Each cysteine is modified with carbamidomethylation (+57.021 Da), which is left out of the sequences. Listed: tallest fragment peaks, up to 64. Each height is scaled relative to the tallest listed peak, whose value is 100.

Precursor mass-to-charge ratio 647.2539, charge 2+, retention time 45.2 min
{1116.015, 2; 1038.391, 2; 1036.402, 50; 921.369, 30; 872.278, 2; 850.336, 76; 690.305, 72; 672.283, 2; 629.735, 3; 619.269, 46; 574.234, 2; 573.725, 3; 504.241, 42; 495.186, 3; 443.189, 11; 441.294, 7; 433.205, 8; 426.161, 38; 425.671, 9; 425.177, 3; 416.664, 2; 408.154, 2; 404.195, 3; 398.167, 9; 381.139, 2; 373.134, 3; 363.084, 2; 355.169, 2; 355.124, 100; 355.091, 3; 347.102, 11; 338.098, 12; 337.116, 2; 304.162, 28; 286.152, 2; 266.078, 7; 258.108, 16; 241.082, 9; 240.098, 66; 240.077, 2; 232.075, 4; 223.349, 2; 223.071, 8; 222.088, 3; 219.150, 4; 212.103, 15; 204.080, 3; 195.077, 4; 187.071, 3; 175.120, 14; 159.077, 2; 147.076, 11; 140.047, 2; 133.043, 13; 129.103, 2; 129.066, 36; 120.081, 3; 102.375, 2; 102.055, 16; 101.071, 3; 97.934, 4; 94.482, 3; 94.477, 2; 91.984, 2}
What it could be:
#1 EQDACADAEER 0.99
PTMs: only the fixed ones
Bond coverage: 9 of 10
Source protein: Myosin motor domain-containing protein (NEMVEDRAFT_v1g60683, A7RUF8)
Protein positions: 176-186
Species: Nematostella vectensis
Observed mass: 1292.493 Da
Identified fragments: y1 at 175.120; y2 at 304.162; y3 at 433.205; y4 at 504.241; y5 at 619.269; y6 at 690.305; y7 at 850.336; y7²⁺ at 425.671; y8 at 921.369; y9 at 1036.402; b2 at 258.108; b3 at 373.134; y2-H2O at 286.152; y7-H2O²⁺ at 416.664; y10-H2O²⁺ at 573.725; b2-H2O at 240.098; b2-NH3 at 241.082; b3-H2O at 355.124; b4-H2O at 426.161; a1 at 102.055; internal-DA-CO at 159.077; internal-DA at 187.071; internal-AC-CO at 204.080; internal-AC at 232.075; internal-DAC at 347.102; imm. Q at 101.071; imm. C(cam) at 133.043

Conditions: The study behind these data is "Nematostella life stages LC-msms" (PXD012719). The specimen is from Nematostella vectensis. The proteins underwent trypsin digestion. Mass spectrometer Q Exactive, fragmentation HCD.